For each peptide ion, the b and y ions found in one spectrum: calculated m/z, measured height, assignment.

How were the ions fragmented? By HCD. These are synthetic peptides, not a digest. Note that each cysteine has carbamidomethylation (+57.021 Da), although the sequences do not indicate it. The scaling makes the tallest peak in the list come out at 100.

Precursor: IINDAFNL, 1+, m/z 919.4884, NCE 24
132.102 <2.0> y1
227.175 <4.0> b2
246.145 <4.0> y2
341.218 <5.0> b3
393.213 <8.0> y3
456.245 <22.0> b4
464.250 <5.0> y4
527.282 <60.0> b5
579.277 <11.0> y5
674.351 <82.0> b6
693.320 <28.0> y6
788.394 <100.0> b7
806.404 <5.0> y7

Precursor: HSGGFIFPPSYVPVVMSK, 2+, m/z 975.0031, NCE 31
147.113 <12.0> y1
225.098 <41.0> b2
234.145 <32.0> y2
282.120 <2.0> b3
339.141 <8.0> b4
365.185 <30.0> y3
464.254 <24.0> y4
486.210 <37.0> b5
563.322 <3.0> y5
595.785 <2.0> b11++
599.294 <55.0> b6
602.326 <5.0> y11++
645.319 <6.0> b12++
660.375 <100.0> y6
693.846 <5.0> b13++
743.380 <2.0> b14++
746.362 <81.0> b7
759.443 <11.0> y7
843.415 <7.0> b8
922.507 <3.0> y8
1027.500 <4.0> b10
1106.591 <12.0> y10
1190.563 <15.0> b11
1203.644 <87.0> y11
1289.631 <32.0> b12
1350.713 <16.0> y12
1463.797 <4.0> y13
1485.753 <5.0> b14
1584.821 <3.0> b15
1610.865 <2.0> y14
1715.861 <2.0> b16
1724.908 <2.0> y16

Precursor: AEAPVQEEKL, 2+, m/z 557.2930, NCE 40
132.102 <3.0> y1
201.087 <100.0> b2
260.197 <17.0> y2
272.124 <6.0> b3
369.177 <2.0> b4
389.239 <7.0> y3
421.735 <13.0> y7++
518.282 <8.0> y4
646.341 <12.0> y5
745.409 <10.0> y6
842.462 <14.0> y7
913.499 <6.0> y8

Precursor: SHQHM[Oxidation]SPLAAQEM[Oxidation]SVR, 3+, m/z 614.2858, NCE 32
175.119 <21.0> y1
225.098 <33.0> b2
245.611 <3.0> b4++
254.631 <4.0> y4++
274.187 <5.0> y2
319.129 <20.0> b5++
353.157 <10.0> b3
361.219 <19.0> y3
362.645 <73.0> b6++
383.182 <8.0> y6++
411.172 <73.0> b7++
418.700 <8.0> y7++
454.219 <37.0> y8++
467.714 <100.0> b8++
490.216 <23.0> b4
503.232 <89.0> b9++
508.255 <30.0> y4
538.751 <33.0> b10++
559.287 <18.0> y10++
602.780 <11.0> b11++
637.297 <60.0> y5
667.301 <8.0> b12++
676.321 <6.0> y12++
724.283 <46.0> b6
765.356 <63.0> y6
836.393 <77.0> y7
907.430 <87.0> y8
934.420 <12.0> b8
1005.457 <12.0> b9
1020.514 <17.0> y9
1076.494 <9.0> b10
1117.567 <10.0> y10
1204.553 <3.0> b11
1351.634 <2.0> y12

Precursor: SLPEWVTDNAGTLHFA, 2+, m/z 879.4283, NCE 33
201.123 <13.0> b2
237.123 <9.0> y2
298.176 <6.0> b3
374.182 <71.0> y3
427.219 <9.0> b4
487.266 <16.0> y4
588.314 <8.0> y5
613.298 <14.0> b5
645.336 <30.0> y6
666.323 <5.0> y12++
712.366 <4.0> b6
716.373 <17.0> y7
779.370 <31.0> y14++
830.416 <26.0> y8
928.441 <3.0> b8
945.442 <27.0> y9
1046.490 <100.0> y10
1145.559 <52.0> y11
1331.638 <40.0> y12
1460.680 <9.0> y13
1557.733 <9.0> y14